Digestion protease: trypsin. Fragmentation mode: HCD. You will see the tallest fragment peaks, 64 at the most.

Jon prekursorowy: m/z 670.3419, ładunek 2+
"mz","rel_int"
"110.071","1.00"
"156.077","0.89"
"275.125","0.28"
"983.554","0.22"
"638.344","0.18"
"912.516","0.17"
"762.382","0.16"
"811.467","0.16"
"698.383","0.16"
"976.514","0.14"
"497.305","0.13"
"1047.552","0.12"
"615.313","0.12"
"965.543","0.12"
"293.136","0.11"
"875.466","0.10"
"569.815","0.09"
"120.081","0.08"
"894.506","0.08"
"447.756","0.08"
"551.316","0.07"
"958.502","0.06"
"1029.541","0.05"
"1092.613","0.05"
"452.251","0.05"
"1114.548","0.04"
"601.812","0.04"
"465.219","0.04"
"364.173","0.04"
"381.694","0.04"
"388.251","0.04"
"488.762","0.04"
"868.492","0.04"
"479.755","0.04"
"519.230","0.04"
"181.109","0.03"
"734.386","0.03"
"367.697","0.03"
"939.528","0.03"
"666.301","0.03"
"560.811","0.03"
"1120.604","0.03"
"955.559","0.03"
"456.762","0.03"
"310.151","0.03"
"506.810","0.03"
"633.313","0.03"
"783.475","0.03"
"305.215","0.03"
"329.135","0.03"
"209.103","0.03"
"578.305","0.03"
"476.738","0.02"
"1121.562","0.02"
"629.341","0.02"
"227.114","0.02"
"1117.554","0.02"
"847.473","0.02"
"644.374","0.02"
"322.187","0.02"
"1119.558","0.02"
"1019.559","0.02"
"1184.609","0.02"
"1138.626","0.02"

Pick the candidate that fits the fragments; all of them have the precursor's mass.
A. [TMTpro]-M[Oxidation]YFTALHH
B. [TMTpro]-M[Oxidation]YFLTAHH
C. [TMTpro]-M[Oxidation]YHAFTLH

Chosen: B ([TMTpro]-M[Oxidation]YFLTAHH).

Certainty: 0.99
What each peak is: imm H at 110.071 | imm F at 120.081 | y1 at 156.077 | internal-AH-CO at 181.109 | internal-AH at 209.103 | y2-H2O at 275.125 | y2 at 293.136 | whole tag at 305.215 | internal-TAH at 310.151 | y3 at 364.173 | b1 at 452.251 | y4 at 465.219 | b2-CH4SO at 551.316 | y5 at 578.305 | b2 at 615.313 | p-CH4SO^2 at 638.344 | b3-CH4SO at 698.383 | a3 at 734.386 | b3 at 762.382 | b4-CH4SO at 811.467 | a4 at 847.473 | b4 at 875.466 | b5-CH4SO at 912.516 | b5-H2O at 958.502 | b5 at 976.514 | b6-CH4SO at 983.554 | a6 at 1019.559 | b6-H2O at 1029.541 | b6 at 1047.552 | b7-CH4SO at 1120.604 | b7 at 1184.609